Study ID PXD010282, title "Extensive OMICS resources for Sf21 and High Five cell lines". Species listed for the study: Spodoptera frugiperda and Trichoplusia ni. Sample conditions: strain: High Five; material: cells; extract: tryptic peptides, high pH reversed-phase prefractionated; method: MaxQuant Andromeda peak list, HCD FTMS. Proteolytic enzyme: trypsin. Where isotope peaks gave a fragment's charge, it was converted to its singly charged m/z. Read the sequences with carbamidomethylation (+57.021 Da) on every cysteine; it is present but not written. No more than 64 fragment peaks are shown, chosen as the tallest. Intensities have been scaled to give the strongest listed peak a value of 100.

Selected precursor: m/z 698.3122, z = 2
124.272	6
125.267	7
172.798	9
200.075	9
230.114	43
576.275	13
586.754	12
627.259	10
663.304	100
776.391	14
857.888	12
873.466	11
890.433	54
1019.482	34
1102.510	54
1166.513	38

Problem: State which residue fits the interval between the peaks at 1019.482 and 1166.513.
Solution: The gap equals 147.031 and corresponds to methionine (M) with oxidation, which has a residue mass of 147.035.

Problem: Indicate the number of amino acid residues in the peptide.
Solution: Length: 12 residues.

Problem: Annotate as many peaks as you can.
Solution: y5 576.28 | y6 +S 663.30 | y7 +L 776.39 | y8 +N 890.43 | y9 +E 1019.48 | y10 +M[Oxidation] 1166.51 | b2 +TQ 230.11 | y10-CH4SO 1102.51

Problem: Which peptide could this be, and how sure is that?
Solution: TQM[Oxidation]ENLSSENAR, 0.99

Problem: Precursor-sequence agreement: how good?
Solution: m/z (calc) = 698.3121; error = +0.2 ppm.